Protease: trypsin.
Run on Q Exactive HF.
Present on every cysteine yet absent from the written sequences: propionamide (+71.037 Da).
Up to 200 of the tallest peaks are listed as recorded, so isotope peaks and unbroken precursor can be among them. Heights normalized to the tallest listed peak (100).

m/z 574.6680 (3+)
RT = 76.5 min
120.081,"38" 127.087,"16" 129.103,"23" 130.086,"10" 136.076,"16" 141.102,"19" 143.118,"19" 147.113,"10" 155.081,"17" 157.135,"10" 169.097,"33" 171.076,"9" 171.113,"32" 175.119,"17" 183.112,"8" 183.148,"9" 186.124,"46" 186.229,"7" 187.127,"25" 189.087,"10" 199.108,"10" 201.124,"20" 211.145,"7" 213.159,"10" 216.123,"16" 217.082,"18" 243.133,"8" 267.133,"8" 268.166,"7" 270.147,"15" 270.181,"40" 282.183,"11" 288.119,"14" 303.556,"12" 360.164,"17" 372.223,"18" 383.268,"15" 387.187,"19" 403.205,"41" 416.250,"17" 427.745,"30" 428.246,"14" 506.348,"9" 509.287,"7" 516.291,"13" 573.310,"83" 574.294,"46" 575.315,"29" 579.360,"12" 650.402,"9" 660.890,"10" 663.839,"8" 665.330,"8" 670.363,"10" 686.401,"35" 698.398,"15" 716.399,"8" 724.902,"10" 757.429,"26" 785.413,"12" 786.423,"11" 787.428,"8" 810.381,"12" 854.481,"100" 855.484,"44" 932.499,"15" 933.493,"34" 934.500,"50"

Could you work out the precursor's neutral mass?
1720.982 Da. Working: subtract the proton mass 1.00728 from the m/z, then multiply by 3.

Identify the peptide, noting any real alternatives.
GLVLVTDAVPALGLGNGR [0.99]

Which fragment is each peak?
  143.118 a2
  171.113 b2
  175.119 y1
  268.166 AVP internal
  270.181 b3
  282.183 PAL internal
  288.119 TDA internal
  383.268 b4
  387.187 VTDA internal
  403.205 y4
  427.745 y9(2+)
  428.246 y9(2+) iso1
  516.291 y5
  670.363 y14(2+)
  686.401 y7
  698.398 b7
  757.429 y8
  854.481 y9
  855.484 y9 iso1

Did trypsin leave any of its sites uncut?
It has none.